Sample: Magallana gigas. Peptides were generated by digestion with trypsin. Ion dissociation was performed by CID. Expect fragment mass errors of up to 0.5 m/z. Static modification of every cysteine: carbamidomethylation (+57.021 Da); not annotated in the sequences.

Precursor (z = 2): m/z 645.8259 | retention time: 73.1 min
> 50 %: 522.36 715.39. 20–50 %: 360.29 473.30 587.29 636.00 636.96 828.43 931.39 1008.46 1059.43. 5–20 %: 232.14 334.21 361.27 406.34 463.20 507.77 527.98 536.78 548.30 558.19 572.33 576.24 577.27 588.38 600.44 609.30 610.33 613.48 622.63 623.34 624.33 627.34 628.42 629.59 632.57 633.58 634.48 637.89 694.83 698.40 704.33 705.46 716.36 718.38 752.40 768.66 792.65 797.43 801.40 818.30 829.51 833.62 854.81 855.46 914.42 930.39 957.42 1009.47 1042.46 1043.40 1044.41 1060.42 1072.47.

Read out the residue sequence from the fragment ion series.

The precursor m/z of 645.8259 at charge 2+ translates to a neutral mass of 1289.637 Da.

Starting from water plus a proton (19.018), the y series reads from the C-terminus:
y2 232.14: +213.12 = possibly G + R, or N + V (order not shown)
y3 360.29: +128.15 = K/Q
y4 473.30: +113.01 = L/I
y5 587.29: +113.99 = N
y6 715.39: +128.10 = K/Q
y7 828.43: +113.04 = L/I
y8 957.42: +128.99 = E
y9 1072.47: +115.05 = D
Between the last y ion and the whole peptide (MH+): 218.17 = possibly A + F, or A + M(+15.99), or M + S (order not shown)

We read the b series from the N-terminus, starting from a proton (1.007):
b? 334.21: +333.20 = possibly F + W, or M(+15.99) + W (order not shown)
b? 463.20: +128.99 = E
b? 576.24: +113.04 = L/I
b? 704.33: +128.09 = K/Q
b? 818.30: +113.97 = N
b? 931.39: +113.09 = L/I
b? 1059.43: +128.04 = K/Q
From the last b ion to the whole peptide (MH+ - H2O): 213.20 = possibly G + R, or N + V (order not shown)

Partial sequence: [gap 218.17]DEL(K/Q)NL(K/Q)[gap 213.12]. Leu and Ile weigh the same, so both are written L.

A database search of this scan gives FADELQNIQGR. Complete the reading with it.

FA weighs 218.106, for the gap of 218.17.
GR weighs 213.123, for the gap of 213.12.
The whole peptide comes to 1289.636 Da, against 1289.637 measured.

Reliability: confident
Peaks accounted for:
715.39  y6
636.96  precursor-H2O++
587.29  y5
360.29  y3
828.43  y7
931.39  b8
473.30  y4
1059.43  b9
576.24  b5
704.33  b6
232.14  y2
1072.47  y9
914.42  b8-NH3
588.38  y5 isotope
536.78  y9++
361.27  y3 isotope
801.40  b7-NH3
716.36  y6 isotope
957.42  y8
1042.46  b9-NH3
829.51  y7 isotope
334.21  b3
818.30  b7
463.20  b4
548.30  a5
558.19  b5-H2O
572.33  y10++
698.40  y6-NH3
705.46  b6 isotope
577.27  b5 isotope
1060.42  b9 isotope